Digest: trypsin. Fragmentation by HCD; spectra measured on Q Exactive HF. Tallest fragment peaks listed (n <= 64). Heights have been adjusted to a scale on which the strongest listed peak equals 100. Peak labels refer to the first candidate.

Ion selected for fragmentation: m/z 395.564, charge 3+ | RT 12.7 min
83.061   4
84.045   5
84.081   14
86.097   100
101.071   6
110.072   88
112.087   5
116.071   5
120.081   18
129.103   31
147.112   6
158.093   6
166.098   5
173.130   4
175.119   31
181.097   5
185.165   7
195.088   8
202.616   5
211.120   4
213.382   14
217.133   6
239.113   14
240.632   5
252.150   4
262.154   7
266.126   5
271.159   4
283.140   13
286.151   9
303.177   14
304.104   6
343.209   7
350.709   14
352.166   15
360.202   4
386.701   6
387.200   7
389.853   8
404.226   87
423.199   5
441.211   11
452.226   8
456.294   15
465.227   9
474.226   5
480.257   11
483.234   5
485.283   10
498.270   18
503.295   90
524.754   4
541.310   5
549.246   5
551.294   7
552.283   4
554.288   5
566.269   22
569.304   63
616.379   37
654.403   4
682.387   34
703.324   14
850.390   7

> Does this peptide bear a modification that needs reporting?
No, none to report.

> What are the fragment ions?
{"immonium L/I": 86.10, "y(4)": 503.30, "y(3)": 404.23, "b(6)": 569.30, "y(5)": 616.38, "b(7)": 682.39, "y(1)": 175.12, "b(5)": 498.27, "immonium K-NH3": 84.08, "y(2)": 303.18, "int(PGQ)": 283.14, "b(5)-H2O": 480.26, "int(PGQSA)": 441.21, "y(4)-H2O": 485.28, "y(2)-NH3": 286.15, "y(3)-NH3": 387.20, "b(6)-H2O": 551.29, "y(1)-NH3": 158.09, "immonium Q": 101.07, "immonium Q-NH3": 84.05, "a(6)": 541.31, "b(5)-H2O++": 240.63, "y(3)++": 202.62, "immonium R-NH3": 112.09, "y(4)++": 252.15, "b(6)-NH3": 552.28}

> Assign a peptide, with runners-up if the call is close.
KPGQSAIVTQR (prob. 99%)

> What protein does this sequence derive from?
Chorismate synthase (aroC, A0ABY0UBJ2, Maribacter dokdonensis), residues 49 to 59; it is shared, with other genes numbering 1.

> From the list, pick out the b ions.
b5, b6 and b7.

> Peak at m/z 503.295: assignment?
m/z 503.295: y(4), the last 4 residues (VTQR), charge 1+.